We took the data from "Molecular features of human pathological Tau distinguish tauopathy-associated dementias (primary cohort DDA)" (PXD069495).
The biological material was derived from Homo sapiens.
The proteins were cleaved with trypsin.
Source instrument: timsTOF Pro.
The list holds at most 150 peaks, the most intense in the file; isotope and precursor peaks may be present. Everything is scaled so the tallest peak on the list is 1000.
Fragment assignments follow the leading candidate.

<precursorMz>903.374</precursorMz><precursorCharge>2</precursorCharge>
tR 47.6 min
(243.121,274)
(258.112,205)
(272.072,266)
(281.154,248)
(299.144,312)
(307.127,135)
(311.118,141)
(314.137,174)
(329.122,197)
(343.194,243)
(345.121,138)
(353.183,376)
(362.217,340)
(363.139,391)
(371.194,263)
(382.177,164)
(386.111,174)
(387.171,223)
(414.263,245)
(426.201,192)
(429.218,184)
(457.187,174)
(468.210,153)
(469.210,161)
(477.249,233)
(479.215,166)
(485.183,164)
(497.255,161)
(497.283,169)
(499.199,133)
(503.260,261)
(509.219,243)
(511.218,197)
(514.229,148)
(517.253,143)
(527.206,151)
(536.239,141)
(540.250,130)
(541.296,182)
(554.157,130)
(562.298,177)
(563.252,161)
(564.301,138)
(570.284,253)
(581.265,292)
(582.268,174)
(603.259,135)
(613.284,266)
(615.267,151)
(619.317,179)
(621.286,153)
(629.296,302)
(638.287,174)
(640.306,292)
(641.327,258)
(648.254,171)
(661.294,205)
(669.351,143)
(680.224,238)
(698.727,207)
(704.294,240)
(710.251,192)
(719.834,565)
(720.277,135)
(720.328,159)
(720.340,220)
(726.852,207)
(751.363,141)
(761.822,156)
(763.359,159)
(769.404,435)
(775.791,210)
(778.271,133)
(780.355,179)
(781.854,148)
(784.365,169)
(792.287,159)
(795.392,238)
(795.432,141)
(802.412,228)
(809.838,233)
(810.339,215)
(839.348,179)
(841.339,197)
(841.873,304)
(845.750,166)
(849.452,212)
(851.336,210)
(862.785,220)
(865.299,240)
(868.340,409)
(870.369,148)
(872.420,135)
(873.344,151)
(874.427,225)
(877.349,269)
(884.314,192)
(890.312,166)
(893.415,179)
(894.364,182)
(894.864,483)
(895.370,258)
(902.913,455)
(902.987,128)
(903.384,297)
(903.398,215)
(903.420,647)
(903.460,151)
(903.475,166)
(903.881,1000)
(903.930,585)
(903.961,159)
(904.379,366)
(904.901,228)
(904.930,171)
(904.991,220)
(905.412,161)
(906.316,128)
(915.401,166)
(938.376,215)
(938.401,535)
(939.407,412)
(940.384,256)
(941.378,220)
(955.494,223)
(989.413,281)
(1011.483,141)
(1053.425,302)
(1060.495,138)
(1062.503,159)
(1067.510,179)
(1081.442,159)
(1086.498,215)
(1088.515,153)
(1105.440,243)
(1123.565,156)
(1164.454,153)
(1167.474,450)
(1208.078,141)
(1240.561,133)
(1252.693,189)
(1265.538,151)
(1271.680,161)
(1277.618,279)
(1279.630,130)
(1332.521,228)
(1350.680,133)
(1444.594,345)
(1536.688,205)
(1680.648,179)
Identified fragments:
* 345.121 = b3-H2O
* 363.139 = b3
* 527.206 = y9^2+
* 563.252 = y5-H2O
* 581.265 = y5
* 582.268 = y5 isotope
* 841.339 = y7
* 851.336 = b7-NH3
* 868.340 = b7
* 894.364 = precursor-H2O^2+
* 894.864 = precursor-NH3^2+
* 895.370 = precursor-NH3^2+ isotope
* 938.401 = y8
* 939.407 = y8 isotope
* 1053.425 = y9
* 1167.474 = y10
Likeliest peptide: TSC[+71.0371]LYNDPEMSSMEK
How sure: good, 90%
Molecular formula: C73H116N18O29S3; Matched intensity: 14%; Species: Homo sapiens; Neutral mass: 1804.733 Da; Residues the ladder does not order: T1-C3, L4-Y5, E9-M10, S11-K15